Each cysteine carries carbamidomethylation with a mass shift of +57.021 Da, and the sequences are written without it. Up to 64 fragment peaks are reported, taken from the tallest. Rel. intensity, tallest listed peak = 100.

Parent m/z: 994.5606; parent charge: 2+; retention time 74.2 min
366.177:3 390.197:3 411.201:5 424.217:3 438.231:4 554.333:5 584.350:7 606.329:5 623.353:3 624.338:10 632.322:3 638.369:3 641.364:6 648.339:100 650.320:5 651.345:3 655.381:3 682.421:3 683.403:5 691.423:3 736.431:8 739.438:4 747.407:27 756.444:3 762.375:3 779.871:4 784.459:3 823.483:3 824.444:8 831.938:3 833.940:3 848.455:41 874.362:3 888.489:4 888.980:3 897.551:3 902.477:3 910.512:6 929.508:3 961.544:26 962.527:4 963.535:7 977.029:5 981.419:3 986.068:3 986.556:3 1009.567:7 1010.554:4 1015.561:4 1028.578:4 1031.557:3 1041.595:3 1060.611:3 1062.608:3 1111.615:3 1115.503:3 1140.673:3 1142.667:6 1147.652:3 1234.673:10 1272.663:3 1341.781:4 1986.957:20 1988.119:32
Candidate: VILNNSLSSVITVPM[Oxidation]ASVK
Confidence: 0.99
Other candidates: none
Modifications: oxidation on M15; Chemical formula: C87H154N22O28S; Theoretical neutral mass: 1987.1024 Da; Intensity explained: 65%; Protein: Membrane fusion protein, multidrug efflux system (SAMN05444388_104358, A0A1M5MYU6); Species: Flavobacterium johnsoniae; Observed mass: 1987.107 Da; Order not fixed by the main ion series: V1-I2, P14-K19
Annotation:
y6 648.339
y8 848.455
p 1988.119
y7 747.407
y9 961.544
y12 1234.673
b6-NH3 624.338
b8-NH3 824.444
b7-H2O 736.431
b10-H2O 1009.567
b9-H2O 910.512
b6 641.364
b5 554.333
y17^2 888.489
b10-NH3 1010.554
b6-H2O 623.353
y10 1060.611
y8-CH4SO 784.459
b11 1140.673
y11 1147.652
y16^2 831.938
b8-H2O 823.483

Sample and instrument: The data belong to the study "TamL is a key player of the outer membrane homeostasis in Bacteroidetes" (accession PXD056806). Sample origin: Flavobacterium johnsoniae. Sample conditions: medium: CYE medium. Proteolytic enzyme: trypsin. The mass spectrometer used for acquisition was timsTOF Pro.